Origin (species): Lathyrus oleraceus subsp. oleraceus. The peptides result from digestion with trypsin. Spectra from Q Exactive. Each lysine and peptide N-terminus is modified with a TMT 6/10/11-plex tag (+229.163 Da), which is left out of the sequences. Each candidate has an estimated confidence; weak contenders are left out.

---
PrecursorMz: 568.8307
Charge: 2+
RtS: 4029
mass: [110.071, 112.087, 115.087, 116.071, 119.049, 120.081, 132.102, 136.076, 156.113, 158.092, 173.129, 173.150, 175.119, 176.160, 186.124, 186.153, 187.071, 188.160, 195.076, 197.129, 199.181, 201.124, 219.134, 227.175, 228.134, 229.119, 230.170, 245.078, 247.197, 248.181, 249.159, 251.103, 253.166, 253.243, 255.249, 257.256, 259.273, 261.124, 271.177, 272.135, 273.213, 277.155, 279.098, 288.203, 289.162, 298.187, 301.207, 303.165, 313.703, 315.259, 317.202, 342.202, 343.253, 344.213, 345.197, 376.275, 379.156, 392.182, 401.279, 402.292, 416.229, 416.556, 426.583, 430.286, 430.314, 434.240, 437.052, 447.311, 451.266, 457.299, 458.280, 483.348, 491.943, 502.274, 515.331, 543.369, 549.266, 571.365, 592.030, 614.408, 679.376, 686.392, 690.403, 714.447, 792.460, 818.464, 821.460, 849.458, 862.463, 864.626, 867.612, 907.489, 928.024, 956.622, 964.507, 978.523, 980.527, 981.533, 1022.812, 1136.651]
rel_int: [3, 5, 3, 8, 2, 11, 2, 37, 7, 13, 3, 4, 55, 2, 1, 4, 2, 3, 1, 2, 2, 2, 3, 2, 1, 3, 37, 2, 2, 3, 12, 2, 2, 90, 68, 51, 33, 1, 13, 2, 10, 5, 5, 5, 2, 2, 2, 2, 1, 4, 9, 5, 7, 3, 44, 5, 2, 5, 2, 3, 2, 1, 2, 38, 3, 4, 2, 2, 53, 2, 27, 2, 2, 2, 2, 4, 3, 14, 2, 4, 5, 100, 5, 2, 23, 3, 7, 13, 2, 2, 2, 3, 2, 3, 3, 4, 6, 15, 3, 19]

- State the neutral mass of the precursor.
  By the relation M = (m/z − 1.00728) × 2, M is 1135.647 Da.

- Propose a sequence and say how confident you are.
  DILDYLR
Estimated probability: 0.98

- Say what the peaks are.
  {"immonium R-NH3": 112.087, "immonium Y": 136.076, "y1-NH3": 158.092, "y1": 175.119, "int(IL-CO)": 199.181, "int(LD-CO)": 201.124, "int(IL)": 227.175, "int(LD)": 229.119, "whole tag": 230.170, "int(YL-CO)": 249.159, "int(DY-CO)": 251.103, "y2-NH3": 271.177, "int(YL)": 277.155, "int(DY)": 279.098, "y2": 288.203, "a1": 317.202, "int(ILD)": 342.202, "b1": 345.197, "int(LDY)": 392.182, "a2": 430.286, "y3-NH3": 434.240, "y3": 451.266, "b2": 458.280, "a3": 543.369, "y4-NH3": 549.266, "b3": 571.365, "y5": 679.376, "b4": 686.392, "y6": 792.460, "a5": 821.460, "b5": 849.458, "parent": 1136.651}

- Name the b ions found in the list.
  b1, b2, b3, b4 and b5.